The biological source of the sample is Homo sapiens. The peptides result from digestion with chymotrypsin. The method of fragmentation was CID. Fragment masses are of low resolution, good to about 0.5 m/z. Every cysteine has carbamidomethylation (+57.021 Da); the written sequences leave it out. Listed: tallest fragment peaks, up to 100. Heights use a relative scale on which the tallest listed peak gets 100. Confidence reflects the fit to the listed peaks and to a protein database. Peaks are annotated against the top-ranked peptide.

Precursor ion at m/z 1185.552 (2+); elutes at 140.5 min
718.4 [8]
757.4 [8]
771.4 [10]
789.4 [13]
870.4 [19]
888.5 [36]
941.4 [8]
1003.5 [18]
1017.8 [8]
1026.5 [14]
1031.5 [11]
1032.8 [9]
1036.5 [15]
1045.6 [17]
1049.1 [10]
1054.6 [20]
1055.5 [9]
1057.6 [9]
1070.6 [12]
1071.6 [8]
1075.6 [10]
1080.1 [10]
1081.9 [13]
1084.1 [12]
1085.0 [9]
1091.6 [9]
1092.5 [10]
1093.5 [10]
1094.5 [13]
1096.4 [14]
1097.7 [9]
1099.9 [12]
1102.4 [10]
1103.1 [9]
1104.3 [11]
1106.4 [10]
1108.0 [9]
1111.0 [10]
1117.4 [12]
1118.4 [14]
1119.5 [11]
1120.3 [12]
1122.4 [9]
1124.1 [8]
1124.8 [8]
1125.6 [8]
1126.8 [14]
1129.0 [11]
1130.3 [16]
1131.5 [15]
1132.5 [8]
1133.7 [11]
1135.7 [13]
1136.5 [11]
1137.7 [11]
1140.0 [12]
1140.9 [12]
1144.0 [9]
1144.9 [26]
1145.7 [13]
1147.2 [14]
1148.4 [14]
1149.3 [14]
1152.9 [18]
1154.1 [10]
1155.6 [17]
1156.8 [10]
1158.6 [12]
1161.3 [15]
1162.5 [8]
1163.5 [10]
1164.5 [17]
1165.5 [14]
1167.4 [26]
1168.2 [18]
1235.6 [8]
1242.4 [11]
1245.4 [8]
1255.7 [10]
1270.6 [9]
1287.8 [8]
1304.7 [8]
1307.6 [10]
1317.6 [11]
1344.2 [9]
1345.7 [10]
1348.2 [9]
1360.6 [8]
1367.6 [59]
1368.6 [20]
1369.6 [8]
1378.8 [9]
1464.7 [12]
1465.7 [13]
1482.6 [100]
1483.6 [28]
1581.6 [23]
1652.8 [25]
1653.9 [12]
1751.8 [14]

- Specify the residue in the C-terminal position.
  The residue is phenylalanine (F).

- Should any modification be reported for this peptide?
  Negative.

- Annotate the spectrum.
  1482.6  y13
1367.6  y12
888.5  b9
1483.6  y13 iso1
1652.8  y15
1581.6  y14
1368.6  y12 iso1
870.4  b9-H2O
1003.5  b10
1155.6  y10
1026.5  y9
1751.8  y16
789.4  b8
1465.7  y13-H2O iso1
1653.9  y15 iso1
1464.7  y13-H2O
1156.8  y10 iso1
771.4  b8-H2O
1270.6  y11
718.4  b7

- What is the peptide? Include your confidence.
  1) MSSAEIVAVDPDEPIHGPPFDF: 0.99

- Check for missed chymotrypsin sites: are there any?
  1: after F20.

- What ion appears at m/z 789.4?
  The ion observed at m/z 789.4 is b8. It represents the first 8 residues (MSSAEIVA), charge 1+.

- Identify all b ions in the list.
  b7, b8, b9 and b10.

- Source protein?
  Desmocollin-2 (DSC2, Q02487), residues 589 to 610.